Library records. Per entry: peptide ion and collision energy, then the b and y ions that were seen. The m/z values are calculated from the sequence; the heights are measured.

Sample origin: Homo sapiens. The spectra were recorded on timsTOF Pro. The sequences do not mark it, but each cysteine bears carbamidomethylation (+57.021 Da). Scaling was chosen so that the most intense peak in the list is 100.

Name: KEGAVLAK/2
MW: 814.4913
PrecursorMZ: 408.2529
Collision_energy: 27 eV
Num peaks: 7
331.234 80 y3
430.302 8 y4
485.272 30 b5
558.361 100 y6
598.356 40 b6
669.393 64 b7
687.404 64 y7

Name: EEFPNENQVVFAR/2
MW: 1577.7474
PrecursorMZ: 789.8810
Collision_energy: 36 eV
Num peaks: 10
259.092 56 b2
393.224 50 y3
492.293 48 y4
591.361 47 y5
719.420 60 y6
833.463 69 y7
962.505 35 y8
1076.548 100 y9
1173.601 35 y10
1186.537 44 b10

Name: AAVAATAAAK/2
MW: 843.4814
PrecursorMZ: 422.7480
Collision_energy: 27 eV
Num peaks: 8
289.187 48 y3
360.224 59 y4
384.224 41 b5
461.272 100 y5
532.309 23 y6
603.346 74 y7
702.414 64 y8
773.452 20 y9

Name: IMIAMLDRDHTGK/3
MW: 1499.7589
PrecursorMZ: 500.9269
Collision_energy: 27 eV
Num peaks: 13
429.253 63 b4
442.241 81 y4
471.244 93 y8^2+
536.764 62 y9^2+
557.268 18 y5
572.282 74 y10^2+
628.824 100 y11^2+
694.345 76 y12^2+
713.369 32 y6
828.396 8 y7
941.480 71 y8
1072.520 61 y9
1143.557 65 y10

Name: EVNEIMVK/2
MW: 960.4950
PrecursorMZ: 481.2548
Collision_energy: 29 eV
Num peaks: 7
229.118 99 b2
246.181 100 y2
377.222 94 y3
472.204 64 b4
619.348 41 y5
733.391 48 y6
832.460 29 y7

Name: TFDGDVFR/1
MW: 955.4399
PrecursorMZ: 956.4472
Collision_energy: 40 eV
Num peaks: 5
249.123 100 b2
421.256 76 y3
536.199 58 b5
593.304 100 y5
635.267 52 b6

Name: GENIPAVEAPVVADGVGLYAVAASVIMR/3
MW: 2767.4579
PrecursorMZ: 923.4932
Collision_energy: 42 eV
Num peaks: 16
301.114 65 b3
414.198 62 b4
605.344 33 y5
676.381 40 y6
681.357 83 b7
747.418 88 y7
810.399 28 b8
846.461 100 y17^2+
846.487 57 y8
917.524 67 y9
1080.587 14 y10
1176.626 47 b12
1178.141 72 y24^2+
1250.693 59 y12
1406.782 45 y14
1419.711 49 b15